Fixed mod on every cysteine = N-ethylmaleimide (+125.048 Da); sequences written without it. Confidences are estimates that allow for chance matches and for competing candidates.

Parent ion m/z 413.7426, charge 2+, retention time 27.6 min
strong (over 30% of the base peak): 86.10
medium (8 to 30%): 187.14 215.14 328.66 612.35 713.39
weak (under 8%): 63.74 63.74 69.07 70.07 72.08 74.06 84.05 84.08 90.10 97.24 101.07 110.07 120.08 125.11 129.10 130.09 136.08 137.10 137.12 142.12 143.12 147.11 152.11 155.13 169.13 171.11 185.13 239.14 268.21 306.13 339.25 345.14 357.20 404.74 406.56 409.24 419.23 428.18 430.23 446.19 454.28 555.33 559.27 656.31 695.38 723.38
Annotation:
74.06,imm. T
86.10,imm. L/I
137.12,y1-H2O
155.13,y1
185.13,internal AI
187.14,a2
215.14,b2
268.21,y2
339.25,y3
345.14,internal GTDA
357.20,y7++
404.74,precursor-H2O++
454.28,y4
555.33,y5
559.27,b6
612.35,y6
695.38,y7-H2O
713.39,y7
Ranking:
  ITGTDAIK[Label:13C(6)15N(2)] [almost certain, 99%]
PTMs: a heavy SILAC label on K8 | Molecular formula: C29[13C]6H63N7[15N]2O13 | Calculated mass: 825.4687 Da | Precursor error: +2.3 ppm | Intensity explained: 69% | Cleavages seen: 7 of 7 | From protein: T-complex protein 1 subunit epsilon (CCT5, Q7KKI0) | Taxon: Drosophila melanogaster | Measured neutral mass: 825.471 Da | Order not shown by the fragments: none

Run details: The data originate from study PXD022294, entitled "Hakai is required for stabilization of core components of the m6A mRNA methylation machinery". The sample is from Drosophila melanogaster. Sample details: strain: S2R+; material: cells; silac mix: Hakai knockdown (heavy) vs lacZ control knockdown (light), forward. Enzyme: trypsin. MS/MS on Q Exactive Plus, fragmentation by HCD.